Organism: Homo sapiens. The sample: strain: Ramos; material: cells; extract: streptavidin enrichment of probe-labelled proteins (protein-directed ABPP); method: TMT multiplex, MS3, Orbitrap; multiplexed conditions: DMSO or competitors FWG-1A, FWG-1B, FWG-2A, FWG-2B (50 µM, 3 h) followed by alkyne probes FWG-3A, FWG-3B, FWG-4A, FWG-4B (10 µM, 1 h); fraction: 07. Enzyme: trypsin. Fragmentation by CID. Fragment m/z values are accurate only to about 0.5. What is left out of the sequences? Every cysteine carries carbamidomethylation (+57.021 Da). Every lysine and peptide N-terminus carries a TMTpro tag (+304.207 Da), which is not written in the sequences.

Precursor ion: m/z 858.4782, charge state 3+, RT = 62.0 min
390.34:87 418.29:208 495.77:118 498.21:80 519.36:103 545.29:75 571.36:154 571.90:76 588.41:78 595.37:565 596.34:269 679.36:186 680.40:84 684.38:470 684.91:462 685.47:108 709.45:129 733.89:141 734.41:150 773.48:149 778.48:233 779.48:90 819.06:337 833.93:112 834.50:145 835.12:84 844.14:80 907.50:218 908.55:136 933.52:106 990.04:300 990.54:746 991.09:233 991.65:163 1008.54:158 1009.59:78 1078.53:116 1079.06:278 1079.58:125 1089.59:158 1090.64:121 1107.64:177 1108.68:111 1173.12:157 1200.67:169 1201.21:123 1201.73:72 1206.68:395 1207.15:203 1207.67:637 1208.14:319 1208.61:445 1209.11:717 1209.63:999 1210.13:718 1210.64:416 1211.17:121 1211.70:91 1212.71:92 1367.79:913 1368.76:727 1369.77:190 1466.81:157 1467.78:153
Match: ITCVETVVPEKNPPPER (prob. 0.99)
Elemental formula: C101[13C]14H191N25[15N]4O34S; Theoretical neutral mass: 2572.4180 Da; Error: -2.0 ppm; Intensity explained: 46%; Source protein: Tyrosine-protein kinase BTK (BTK, Q06187); Species: Homo sapiens; Precursor neutral mass: 2572.413 Da
Interpreted peaks: 498.21 y4, 595.37 y5, 709.45 y6, 571.36 y7 2+, 1367.79 y9, 684.38 y9 2+, 1466.81 y10, 734.41 y10 2+, 833.93 y12 2+, 1079.06 y16 2+, 418.29 b1, 519.36 b2, 679.36 b3, 778.48 b4, 907.50 b5, 1008.54 b6, 1107.64 b7, 1206.68 b8, 933.52 b11 2+, 990.04 b12 2+, 1089.59 b7-H2O, 390.34 a1, 1079.58 a7, 596.34 y5 iso1, 680.40 b3 iso1, 779.48 b4 iso1, 908.55 b5 iso1, 1009.59 b6 iso1, 1090.64 b7-H2O iso1, 1108.68 b7 iso1, 1368.76 y9 iso1, 1467.78 y10 iso1